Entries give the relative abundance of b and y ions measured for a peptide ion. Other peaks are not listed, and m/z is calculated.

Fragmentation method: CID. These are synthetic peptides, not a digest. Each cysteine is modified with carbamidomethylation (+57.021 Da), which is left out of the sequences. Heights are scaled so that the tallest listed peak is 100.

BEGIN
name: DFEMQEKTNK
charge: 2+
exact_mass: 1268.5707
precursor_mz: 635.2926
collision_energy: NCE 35
#Peak m/z|height|annotation
261.156|6|y2
263.103|18|b2
310.174|1|y5^2
362.203|14|y3
374.203|3|y6^2
392.145|31|b3
439.724|11|y7^2
454.695|1|b7^2
490.298|22|y4
504.245|33|y8^2
505.218|3|b8^2
523.186|7|b4
562.240|1|b9^2
577.779|100|y9^2
619.341|19|y5
651.244|4|b5
747.400|24|y6
780.287|17|b6
878.440|41|y7
908.382|2|b7
1007.483|18|y8
1009.430|12|b8
1123.472|10|b9
END

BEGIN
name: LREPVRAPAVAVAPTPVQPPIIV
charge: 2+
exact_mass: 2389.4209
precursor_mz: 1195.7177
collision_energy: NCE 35
#Peak m/z|height|annotation
399.235|8|b3
441.307|7|y4
538.360|100|y5
580.849|4|b11^2
595.356|10|b5
630.383|2|b12^2
666.419|5|y6
714.428|3|b14^2
751.457|19|b6
764.952|5|b15^2
813.478|2|b16^2
822.494|11|b7
863.012|31|b17^2
927.041|58|b18^2
948.077|1|y19^2
963.587|1|y9
975.568|11|b19^2
990.584|4|b9
996.604|4|y20^2
1024.094|6|b20^2
1060.640|8|y10
1080.636|38|b21^2
1089.653|20|b10
1131.677|54|y11
1137.178|73|b22^2
1139.176|19|y22^2
1160.690|10|b11
1259.758|11|b12
1301.783|2|y13
1330.795|17|b13
1400.851|3|y14
1427.848|2|b14
1471.888|1|y15
1528.896|1|b15
1568.941|4|y16
1625.949|1|b16
1639.978|5|y17
1725.017|8|b17
1796.079|5|y18
1853.076|13|b18
1992.200|41|y20
END

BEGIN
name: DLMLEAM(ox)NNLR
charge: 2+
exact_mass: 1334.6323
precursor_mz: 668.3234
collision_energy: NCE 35
#Peak m/z|height|annotation
229.118|25|b2
288.203|15|y2
332.166|3|y5^2
360.159|43|b3
402.246|13|y3
432.206|4|y7^2
473.243|27|b4
488.748|19|y8^2
516.289|33|y4
554.268|64|y9^2
602.285|56|b5
610.810|55|y10^2
663.324|1|y5
673.323|10|b6
734.361|87|y6
820.358|27|b7
863.404|100|y7
934.401|9|b8
976.488|57|y8
1048.444|11|b9
1107.529|17|y9
1161.528|30|b10
END

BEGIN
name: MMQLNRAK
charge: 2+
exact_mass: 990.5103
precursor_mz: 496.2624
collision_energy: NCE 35
#Peak m/z|height|annotation
147.113|3|y1
218.150|4|y2
263.088|14|b2
301.193|1|y5^2
365.222|28|y6^2
374.251|11|y3
387.691|20|b6^2
391.147|24|b3
423.210|3|b7^2
430.742|43|y7^2
488.294|100|y4
504.231|1|b4
601.378|46|y5
618.274|3|b5
729.437|56|y6
774.375|11|b6
845.412|21|b7
860.477|10|y7
END

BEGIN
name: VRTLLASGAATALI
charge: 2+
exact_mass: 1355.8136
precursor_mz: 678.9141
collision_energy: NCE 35
#Peak m/z|height|annotation
245.186|10|y2
256.177|2|b2
316.223|3|y3
357.224|4|b3
371.235|1|b7^2
417.271|5|y4
435.264|1|b9^2
470.309|7|b4
470.782|7|b10^2
488.308|4|y5
521.306|19|b11^2
556.825|100|b12^2
559.345|2|y6
583.393|17|b5
613.367|100|b13^2
616.366|4|y7
629.380|1|y13^2
654.430|18|b6
703.398|8|y8
741.462|10|b7
774.436|8|y9
798.483|3|b8
869.520|16|b9
887.520|3|y10
940.557|22|b10
1000.604|2|y11
1041.605|21|b11
1101.651|2|y12
1112.642|56|b12
1225.726|4|b13
1257.753|1|y13
END

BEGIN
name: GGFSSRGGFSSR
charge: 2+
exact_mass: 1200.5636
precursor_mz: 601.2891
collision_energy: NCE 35
#Peak m/z|height|annotation
175.119|4|y1
262.119|6|b3
262.151|6|y2
325.156|1|b7^2
349.151|6|b4
349.183|6|y3
427.201|5|b9^2
427.217|5|y8^2
436.183|2|b5
470.717|4|b10^2
470.733|4|y9^2
496.251|4|y4
514.233|1|b11^2
544.268|6|y10^2
553.273|7|y5
572.778|3|y11^2
592.284|100|b6
610.294|33|y6
649.305|2|b7
706.327|5|b8
766.395|1|y7
853.395|15|b9
853.427|15|y8
940.427|10|b10
940.460|10|y9
1027.459|15|b11
1087.528|2|y10
END

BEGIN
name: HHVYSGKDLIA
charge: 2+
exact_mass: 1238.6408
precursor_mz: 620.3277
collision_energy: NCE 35
#Peak m/z|height|annotation
203.139|1|y2
275.125|11|b2
308.687|1|y6^2
374.194|7|b3
405.206|1|b7^2
431.250|2|y4
462.720|5|b8^2
519.262|17|b9^2
537.257|6|b4
551.798|19|y10^2
559.345|1|y5
575.804|100|b10^2
681.310|2|b6
703.398|3|y7
809.405|6|b7
866.462|7|y8
924.432|3|b8
965.530|17|y9
1102.589|2|y10
END

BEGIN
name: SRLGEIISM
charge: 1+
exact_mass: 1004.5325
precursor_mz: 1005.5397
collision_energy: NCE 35
#Peak m/z|height|annotation
350.174|2|y3
357.224|5|b3
414.246|10|b4
463.258|4|y4
543.289|100|b5
592.301|2|y5
649.323|1|y6
656.373|23|b6
762.407|4|y7
769.457|35|b7
856.489|58|b8
918.508|7|y8
END

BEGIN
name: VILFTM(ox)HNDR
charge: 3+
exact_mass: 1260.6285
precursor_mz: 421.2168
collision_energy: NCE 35
#Peak m/z|height|annotation
175.119|1|y1
213.160|8|b2
271.128|1|y4^2
290.146|1|y2
326.244|1|b3
344.645|1|y5^2
395.169|1|y6^2
404.189|1|y3
468.703|7|y7^2
473.312|1|b4
525.245|100|y8^2
541.248|1|y4
544.266|1|b9^2
574.360|1|b5
581.787|5|y9^2
688.283|1|y5
721.395|1|b6
789.331|1|y6
858.454|1|b7
936.399|1|y7
END

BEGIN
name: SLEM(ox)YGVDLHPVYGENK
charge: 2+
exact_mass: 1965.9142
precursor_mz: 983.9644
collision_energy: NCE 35
#Peak m/z|height|annotation
330.166|1|b3
390.198|2|y3
447.220|6|y4
472.235|1|y8^2
477.201|5|b4
581.266|1|b10^2
586.291|2|y10^2
610.283|23|y5
629.792|3|b11^2
635.825|2|y11^2
640.265|5|b5
664.336|2|y12^2
679.326|6|b12^2
697.286|4|b6
709.352|6|y6
745.867|3|y13^2
760.858|3|b13^2
789.369|3|b14^2
796.355|15|b7
806.404|100|y7
819.385|23|y14^2
883.906|13|y15^2
911.382|22|b8
940.448|14|y16^2
943.463|45|y8
1024.466|7|b9
1056.547|47|y9
1161.525|60|b10
1171.574|43|y10
1258.577|1|b11
1270.643|7|y11
1327.664|28|y12
1357.646|15|b12
1490.727|12|y13
1520.709|9|b13
1577.730|1|b14
1637.763|2|y14
1706.773|6|b15
1820.816|2|b16
END

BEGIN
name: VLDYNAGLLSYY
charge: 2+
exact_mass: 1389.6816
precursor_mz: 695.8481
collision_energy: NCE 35
#Peak m/z|height|annotation
328.187|8|b3
345.145|56|y2
432.177|74|y3
491.250|7|b4
545.261|82|y4
658.345|14|y5
676.330|57|b6
715.366|35|y6
733.352|8|b7
786.403|44|y7
846.436|86|b8
900.446|13|y8
959.520|100|b9
1046.552|43|b10
1063.510|8|y9
1178.536|1|y10
1209.615|73|b11
END

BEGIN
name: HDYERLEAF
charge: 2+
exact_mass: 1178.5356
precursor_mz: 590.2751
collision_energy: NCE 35
#Peak m/z|height|annotation
166.086|1|y1
237.123|4|y2
253.093|43|b2
273.103|1|b4^2
318.179|1|y5^2
351.154|5|b5^2
366.166|1|y3
407.696|7|b6^2
416.156|6|b3
464.232|1|y7^2
472.217|84|b7^2
479.250|1|y4
507.736|100|b8^2
521.746|1|y8^2
545.199|10|b4
635.351|14|y5
701.300|4|b5
764.394|14|y6
814.384|3|b6
927.457|80|y7
943.427|9|b7
1014.464|11|b8
1042.484|59|y8
END

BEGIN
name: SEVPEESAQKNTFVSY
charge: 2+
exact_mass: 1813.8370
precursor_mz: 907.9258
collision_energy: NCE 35
#Peak m/z|height|annotation
269.113|3|y2
316.150|4|b3
368.182|5|y3
413.203|1|b4
515.250|4|y4
529.269|1|y9^2
542.246|1|b5
543.259|1|b10^2
616.298|8|y5
637.307|1|y11^2
650.804|6|b12^2
671.288|7|b6
701.828|4|y12^2
724.339|26|b13^2
730.341|3|y6
750.354|100|y13^2
758.320|6|b7
773.873|76|b14^2
799.888|23|y14^2
817.389|34|b15^2
829.357|5|b8
858.436|8|y7
864.410|1|y15^2
957.416|7|b9
986.494|6|y8
1057.531|3|y9
1085.511|6|b10
1144.563|5|y10
1199.554|3|b11
1273.606|2|y11
1300.602|9|b12
1402.649|1|y12
1447.670|15|b13
1499.701|5|y13
1546.738|5|b14
1598.770|1|y14
END